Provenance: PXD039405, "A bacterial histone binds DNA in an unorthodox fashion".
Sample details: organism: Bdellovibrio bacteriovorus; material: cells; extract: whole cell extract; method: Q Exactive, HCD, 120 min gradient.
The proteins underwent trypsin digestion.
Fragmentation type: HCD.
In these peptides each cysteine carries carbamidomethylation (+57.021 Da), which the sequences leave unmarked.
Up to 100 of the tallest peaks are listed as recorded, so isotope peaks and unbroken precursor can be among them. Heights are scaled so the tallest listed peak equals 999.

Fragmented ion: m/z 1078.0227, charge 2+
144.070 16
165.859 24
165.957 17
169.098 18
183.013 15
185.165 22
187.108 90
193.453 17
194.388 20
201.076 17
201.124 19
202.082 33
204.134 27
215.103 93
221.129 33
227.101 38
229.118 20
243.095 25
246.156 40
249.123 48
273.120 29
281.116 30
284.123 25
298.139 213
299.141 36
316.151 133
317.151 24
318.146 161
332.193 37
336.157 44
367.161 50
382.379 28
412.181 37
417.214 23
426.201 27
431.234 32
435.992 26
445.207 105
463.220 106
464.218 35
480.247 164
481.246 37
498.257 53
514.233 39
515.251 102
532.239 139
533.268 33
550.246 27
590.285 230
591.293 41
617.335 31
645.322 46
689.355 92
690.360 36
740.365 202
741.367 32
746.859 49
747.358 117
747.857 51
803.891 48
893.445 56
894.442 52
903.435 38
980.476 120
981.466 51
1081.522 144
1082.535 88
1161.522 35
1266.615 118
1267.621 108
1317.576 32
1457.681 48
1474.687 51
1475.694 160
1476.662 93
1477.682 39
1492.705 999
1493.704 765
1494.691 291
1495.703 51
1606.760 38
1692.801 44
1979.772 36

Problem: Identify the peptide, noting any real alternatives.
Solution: DVTFSLPEGQTSGFVGSNGAGK (prob. 99%)

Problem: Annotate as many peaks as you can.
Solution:
ion	m/z
a2	187.108
int(VT)	201.124
int(SN)	202.082
y2	204.134
b2	215.103
int(TF-28)	221.129
int(PE)	227.101
int(TF)	249.123
int(PEG)	284.123
b3-18	298.139
b3-18 13C	299.141
b3	316.151
b3 13C	317.151
int(TFS-18)	318.146
y4	332.193
int(TFS)	336.157
int(PEGQ)	412.181
b4-18	445.207
b4	463.220
y6-18	515.251
b5-18	532.239
y6	533.268
b5	550.246
y7	590.285
y7 13C	591.293
b6-18	645.322
y8	689.355
y8 13C	690.360
y16^2	746.859
y10	893.445
y10 13C	894.442
y11	980.476
y12	1081.522
y12 13C	1082.535
y14	1266.615
y14 13C	1267.621
y16-18	1474.687
y16-17	1475.694
y16	1492.705
y16 13C	1493.704
y18	1692.801

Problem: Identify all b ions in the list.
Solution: b2, b3, b4 and b5.

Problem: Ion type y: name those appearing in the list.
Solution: y2, y4, y6, y7, y8, y10, y11, y12, y14, y16 and y18.

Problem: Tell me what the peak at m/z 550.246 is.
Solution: The identity of the m/z 550.246 peak is b5: the first 5 residues (DVTFS), charge 1+.